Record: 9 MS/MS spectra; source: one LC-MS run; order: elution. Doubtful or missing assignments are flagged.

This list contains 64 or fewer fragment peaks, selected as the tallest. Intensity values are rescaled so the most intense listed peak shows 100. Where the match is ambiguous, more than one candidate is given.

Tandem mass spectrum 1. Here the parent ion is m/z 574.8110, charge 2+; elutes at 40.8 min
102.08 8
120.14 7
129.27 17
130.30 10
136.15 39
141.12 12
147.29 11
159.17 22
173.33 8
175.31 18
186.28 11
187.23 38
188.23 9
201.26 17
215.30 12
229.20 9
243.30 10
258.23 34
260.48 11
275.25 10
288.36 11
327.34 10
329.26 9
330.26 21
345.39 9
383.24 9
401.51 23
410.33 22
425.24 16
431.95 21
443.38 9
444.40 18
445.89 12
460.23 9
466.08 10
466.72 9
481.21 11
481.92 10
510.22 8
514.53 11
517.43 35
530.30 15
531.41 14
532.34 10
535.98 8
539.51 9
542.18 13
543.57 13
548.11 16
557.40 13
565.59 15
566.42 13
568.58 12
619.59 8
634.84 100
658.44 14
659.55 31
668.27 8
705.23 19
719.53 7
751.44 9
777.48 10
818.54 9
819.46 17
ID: EAELAPAPPPR at M+1
Estimated confidence: high
Fragment ions: b3 330.26 | y1 175.31 | b2 201.26 | precursor-H2O²⁺ 565.59 | y8 818.54 | b4 443.38 | a2 173.33 | y10²⁺ 510.22 | a1 102.08

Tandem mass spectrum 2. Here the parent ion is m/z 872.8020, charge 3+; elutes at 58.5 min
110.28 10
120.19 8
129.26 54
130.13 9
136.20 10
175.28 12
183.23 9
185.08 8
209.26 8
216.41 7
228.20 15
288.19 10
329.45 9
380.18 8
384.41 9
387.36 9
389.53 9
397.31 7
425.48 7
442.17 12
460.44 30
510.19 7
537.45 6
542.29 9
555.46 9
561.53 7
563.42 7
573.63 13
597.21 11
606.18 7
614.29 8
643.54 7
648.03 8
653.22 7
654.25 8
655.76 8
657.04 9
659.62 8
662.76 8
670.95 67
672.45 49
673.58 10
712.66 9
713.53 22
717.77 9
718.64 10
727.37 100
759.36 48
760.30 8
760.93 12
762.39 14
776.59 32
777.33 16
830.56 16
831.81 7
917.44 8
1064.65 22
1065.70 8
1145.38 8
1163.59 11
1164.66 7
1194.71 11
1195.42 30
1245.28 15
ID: KVTSVVFHPSQELVFSASPDATIR at M+1
Estimated confidence: moderate
Other candidates: KVTSVVFHPSQ(deam)ELVFSASPDATIR (very low)
Deamidation and a 13C precursor both add about 1 Da.
Fragment ions (best match): b13²⁺ 727.37 | y6 672.45 | y7 759.36 | b14²⁺ 776.59 | y4 460.44 | y10 1064.65 | y8 830.56 | b2 228.20 | y1 175.28 | y22²⁺ 1194.71 | y11 1163.59 | Imm-H 110.28 | y2 288.19 | y6 iso1 673.58 | b3 329.45 | y3 389.53 | y7 iso1 760.30 | y9 917.44 | y7²⁺ 380.18 | Imm-F 120.19 | b11²⁺ 606.18

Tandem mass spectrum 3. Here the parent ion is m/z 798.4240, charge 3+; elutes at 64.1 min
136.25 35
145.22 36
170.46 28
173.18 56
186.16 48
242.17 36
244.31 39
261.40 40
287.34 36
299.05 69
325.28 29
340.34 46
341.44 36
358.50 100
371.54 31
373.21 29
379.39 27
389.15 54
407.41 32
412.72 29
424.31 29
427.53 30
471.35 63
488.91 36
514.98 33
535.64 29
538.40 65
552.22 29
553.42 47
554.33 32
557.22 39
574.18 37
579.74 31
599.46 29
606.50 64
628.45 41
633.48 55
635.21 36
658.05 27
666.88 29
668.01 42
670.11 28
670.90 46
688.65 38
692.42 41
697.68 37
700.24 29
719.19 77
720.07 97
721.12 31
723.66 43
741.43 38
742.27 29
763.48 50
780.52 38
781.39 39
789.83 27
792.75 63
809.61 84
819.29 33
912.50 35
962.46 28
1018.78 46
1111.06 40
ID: TANALVSTSFDEKPVIIASC(cam)LR at M+1
Estimated confidence: very low
Fragment ions: y5 606.50 | b5 471.35 | b2 173.18 | y20²⁺ 1111.06 | b15²⁺ 781.39 | a2 145.22 | b3 287.34 | y15³⁺ 579.74 | y4 535.64

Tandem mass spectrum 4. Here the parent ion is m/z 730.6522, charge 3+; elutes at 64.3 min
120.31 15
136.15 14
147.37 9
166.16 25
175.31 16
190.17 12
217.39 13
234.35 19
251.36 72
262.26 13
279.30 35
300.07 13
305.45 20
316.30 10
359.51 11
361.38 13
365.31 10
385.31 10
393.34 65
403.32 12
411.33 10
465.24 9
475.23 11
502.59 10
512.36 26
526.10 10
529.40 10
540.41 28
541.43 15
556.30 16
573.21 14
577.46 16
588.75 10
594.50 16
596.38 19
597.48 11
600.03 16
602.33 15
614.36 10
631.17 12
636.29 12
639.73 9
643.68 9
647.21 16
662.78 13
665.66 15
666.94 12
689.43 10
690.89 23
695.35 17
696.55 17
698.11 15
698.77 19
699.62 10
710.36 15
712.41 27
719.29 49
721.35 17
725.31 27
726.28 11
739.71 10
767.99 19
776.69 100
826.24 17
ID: DYNFVNGSC(cam)MLYEAN(deam)HVR
Estimated confidence: high
Fragment ions: y13²⁺ 776.69 | a2 251.36 | b3 or y3-H2O 393.34 | y12²⁺ 719.29 | b2 279.30 | b4 540.41 | y11²⁺ 690.89 | y14²⁺ 826.24 | y1 175.31 | Imm-F 120.31 | Imm-Y 136.15 | a3 365.31 | y3 411.33 | b9²⁺ 529.40

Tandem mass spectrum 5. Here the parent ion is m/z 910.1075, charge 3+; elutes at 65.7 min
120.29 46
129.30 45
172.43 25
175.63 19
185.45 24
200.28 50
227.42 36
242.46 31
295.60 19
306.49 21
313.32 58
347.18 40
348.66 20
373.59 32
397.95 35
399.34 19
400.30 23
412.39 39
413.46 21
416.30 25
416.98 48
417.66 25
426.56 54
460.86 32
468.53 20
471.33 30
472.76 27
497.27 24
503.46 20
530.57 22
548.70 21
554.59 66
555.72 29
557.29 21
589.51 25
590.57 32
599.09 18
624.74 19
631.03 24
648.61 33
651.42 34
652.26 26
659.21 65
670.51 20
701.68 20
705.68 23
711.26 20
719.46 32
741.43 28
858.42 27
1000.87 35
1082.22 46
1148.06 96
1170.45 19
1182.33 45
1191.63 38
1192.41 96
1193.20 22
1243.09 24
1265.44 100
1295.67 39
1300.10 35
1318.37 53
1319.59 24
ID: unknown

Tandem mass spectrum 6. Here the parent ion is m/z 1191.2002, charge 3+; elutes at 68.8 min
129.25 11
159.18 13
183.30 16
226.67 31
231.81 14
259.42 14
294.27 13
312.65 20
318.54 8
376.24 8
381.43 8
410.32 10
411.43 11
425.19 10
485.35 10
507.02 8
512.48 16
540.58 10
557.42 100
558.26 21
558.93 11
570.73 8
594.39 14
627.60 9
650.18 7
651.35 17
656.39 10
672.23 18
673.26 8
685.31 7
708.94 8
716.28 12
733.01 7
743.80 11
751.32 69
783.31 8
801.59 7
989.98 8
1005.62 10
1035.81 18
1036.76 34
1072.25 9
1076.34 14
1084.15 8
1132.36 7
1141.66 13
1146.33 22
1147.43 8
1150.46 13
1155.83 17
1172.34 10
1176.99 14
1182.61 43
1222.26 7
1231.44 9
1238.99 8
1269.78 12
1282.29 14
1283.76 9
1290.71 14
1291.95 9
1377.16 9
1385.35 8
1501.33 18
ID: KFC(cam)ASGPYGGEDC(cam)PQ(deam)WMVPITISTSEDPNQAK
Estimated confidence: very low
Other candidates: KFC(cam)ASGPYGGEDC(cam)PQWMVPITISTSEDPNQAK at M+1 (very low)
Fragment ions (best match): y5 557.42 | y14²⁺ 751.32 | b18²⁺ 1036.76 | y5 iso1 558.26 | y6 672.23 | b6 651.35 | b5 594.39 | y12 1290.71 | Imm-W 159.18 | b20²⁺ 1141.66 | b12 1269.78 | y1-H2O 129.25 | y19²⁺ 1072.25 | b25-H2O²⁺ 1377.16 | y6 iso1 673.26 | y7 801.59

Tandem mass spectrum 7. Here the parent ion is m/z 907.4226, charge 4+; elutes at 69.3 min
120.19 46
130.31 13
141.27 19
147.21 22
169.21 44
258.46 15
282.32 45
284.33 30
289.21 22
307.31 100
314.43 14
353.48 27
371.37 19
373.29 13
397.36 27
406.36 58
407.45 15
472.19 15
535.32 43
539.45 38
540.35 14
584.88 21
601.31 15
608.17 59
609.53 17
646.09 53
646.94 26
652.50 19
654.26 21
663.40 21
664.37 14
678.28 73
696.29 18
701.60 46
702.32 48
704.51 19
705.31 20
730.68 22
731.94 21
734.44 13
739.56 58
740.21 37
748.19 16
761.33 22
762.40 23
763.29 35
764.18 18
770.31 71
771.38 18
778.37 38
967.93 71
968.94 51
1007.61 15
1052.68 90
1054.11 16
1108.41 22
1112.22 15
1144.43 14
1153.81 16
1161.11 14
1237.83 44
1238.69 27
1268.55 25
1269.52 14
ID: KAHC(cam)LSEVEHDTMPADLPAIAADFVEDQEVC(cam)K at M+1
Estimated confidence: high
Fragment ions: y2 307.31 | b18³⁺ 678.28 | b13²⁺ 770.31 | b17²⁺ 967.93 | b16³⁺ 608.17 | b20³⁺ 739.56 | y3 406.36 | b17³⁺ 646.09 | Imm-F 120.19 | b3²⁺ 169.21 | y4 535.32 | y6 778.37 | b21³⁺ 763.29 | y10 1268.55 | y13²⁺ 762.40 | y1 147.21 | y2-H2O 289.21 | y5 663.40 | b11²⁺ 654.26 | b12²⁺ 704.51 | y9 1153.81 | y3 iso1 407.45 | b18-H2O²⁺ 1007.61 | y10 iso1 1269.52 | b21²⁺ 1144.43

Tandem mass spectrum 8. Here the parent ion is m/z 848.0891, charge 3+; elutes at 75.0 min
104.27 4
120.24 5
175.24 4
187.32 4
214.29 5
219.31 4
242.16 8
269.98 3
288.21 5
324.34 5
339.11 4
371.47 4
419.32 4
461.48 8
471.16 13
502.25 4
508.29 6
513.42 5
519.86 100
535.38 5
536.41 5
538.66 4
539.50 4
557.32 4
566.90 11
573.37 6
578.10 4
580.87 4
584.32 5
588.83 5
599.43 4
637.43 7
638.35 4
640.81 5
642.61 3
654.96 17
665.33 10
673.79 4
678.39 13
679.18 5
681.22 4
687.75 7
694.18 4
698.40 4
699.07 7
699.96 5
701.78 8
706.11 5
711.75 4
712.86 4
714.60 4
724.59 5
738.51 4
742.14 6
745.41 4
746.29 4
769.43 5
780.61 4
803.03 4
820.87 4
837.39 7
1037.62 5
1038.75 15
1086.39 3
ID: QLNN(deam)LADSTEEGTMPPELVDVIR
Estimated confidence: very low
Other candidates: QLNNLADSTEEGTMPPELVDVIR at M+1 (very low); QLN(deam)NLADSTEEGTMPPELVDVIR (very low)
Fragment ions (best match): y12-H2O²⁺ 654.96 | b4 471.16 | b2 242.16 | y2 288.21 | y9 1037.62 | b3-NH3 339.11 | y4 502.25 | y1 175.24

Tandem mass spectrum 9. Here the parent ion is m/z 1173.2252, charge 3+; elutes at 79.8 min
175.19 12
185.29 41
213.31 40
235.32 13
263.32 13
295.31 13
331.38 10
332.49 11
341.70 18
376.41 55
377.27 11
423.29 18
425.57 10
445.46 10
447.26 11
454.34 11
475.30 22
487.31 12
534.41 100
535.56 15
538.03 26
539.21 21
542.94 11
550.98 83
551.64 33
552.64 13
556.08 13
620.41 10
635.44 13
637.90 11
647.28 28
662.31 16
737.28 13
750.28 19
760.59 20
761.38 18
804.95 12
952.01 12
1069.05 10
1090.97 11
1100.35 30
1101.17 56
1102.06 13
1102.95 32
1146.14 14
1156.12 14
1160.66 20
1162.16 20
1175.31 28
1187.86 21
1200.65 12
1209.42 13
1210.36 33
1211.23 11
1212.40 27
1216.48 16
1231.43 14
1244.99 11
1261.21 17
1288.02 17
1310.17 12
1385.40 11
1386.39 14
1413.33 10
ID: LVYVC(cam)DPVM(ox)GDKWNGEGSMYVPQDLLPVYR at M+1
Estimated confidence: low
Other candidates: LVYVC(cam)DPVM(ox)GDKWN(deam)GEGSMYVPQDLLPVYR (very low); LVYVC(cam)DPVMGDKWNGEGSM(ox)YVPQDLLPVYR at M+1 (very low); LVYVC(cam)DPVM(ox)GDKWNGEGSMYVPQ(deam)DLLPVYR (very low)
Fragment ions (best match): y4 534.41 | y9²⁺ 550.98 | b3 376.41 | a2 185.29 | b2 213.31 | y9 1100.35 | y20-H2O²⁺ 1175.31 | y5 647.28 | b4 475.30 | y6 760.59 | b6 750.28 | y4 iso1 535.56 | b21²⁺ 1209.42 | b5 635.44 | y1 175.19 | b3 iso1 377.27 | b19-H2O²⁺ 1069.05

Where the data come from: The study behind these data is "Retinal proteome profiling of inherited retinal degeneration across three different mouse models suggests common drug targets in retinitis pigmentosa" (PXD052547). Sample: Mus musculus. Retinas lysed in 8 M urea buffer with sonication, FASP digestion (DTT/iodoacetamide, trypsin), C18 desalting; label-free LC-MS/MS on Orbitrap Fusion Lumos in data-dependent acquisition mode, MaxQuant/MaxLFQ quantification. The sample: material: retina; genotype: RhoP23H/WT heterozygous; health: retinitis pigmentosa model (autosomal dominant). Cleavage enzyme: trypsin. Fragmentation: HCD; instrument: Orbitrap Fusion Lumos. Expect fragment mass errors of up to 0.5 m/z.